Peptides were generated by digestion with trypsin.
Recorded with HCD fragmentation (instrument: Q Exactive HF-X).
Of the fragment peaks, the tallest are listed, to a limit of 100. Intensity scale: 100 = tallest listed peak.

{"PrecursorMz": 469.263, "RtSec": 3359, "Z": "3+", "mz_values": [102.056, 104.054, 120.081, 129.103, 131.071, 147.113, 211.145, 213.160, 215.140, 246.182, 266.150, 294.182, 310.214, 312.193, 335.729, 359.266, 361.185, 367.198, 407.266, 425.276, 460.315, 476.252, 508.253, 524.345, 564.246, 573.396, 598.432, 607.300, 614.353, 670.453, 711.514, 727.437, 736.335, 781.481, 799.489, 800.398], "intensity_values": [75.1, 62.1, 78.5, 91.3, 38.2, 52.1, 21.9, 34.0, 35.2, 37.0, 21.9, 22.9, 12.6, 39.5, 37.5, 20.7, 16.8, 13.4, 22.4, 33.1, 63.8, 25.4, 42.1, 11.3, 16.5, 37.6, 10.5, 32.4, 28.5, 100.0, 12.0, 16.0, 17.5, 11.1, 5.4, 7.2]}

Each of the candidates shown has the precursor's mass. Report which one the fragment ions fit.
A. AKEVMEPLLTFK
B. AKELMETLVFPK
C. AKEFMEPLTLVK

AKEFMEPLTLVK, listed as C.

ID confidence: 99%
Peaks accounted for: 102.056 imm(E); 104.054 imm(M); 120.081 imm(F); 129.103 y1-H2O; 147.113 y1; 211.145 int(PL); 213.160 int(LV); 215.140 int(LT); 246.182 y2; 294.182 int(PLT-H2O); 312.193 int(PLT); 335.729 y6++; 359.266 y3; 425.276 int(PLTL); 460.315 y4; 476.252 b4; 524.345 int(PLTLV); 573.396 y5; 670.453 y6; 736.335 b6; 781.481 y7-H2O; 799.489 y7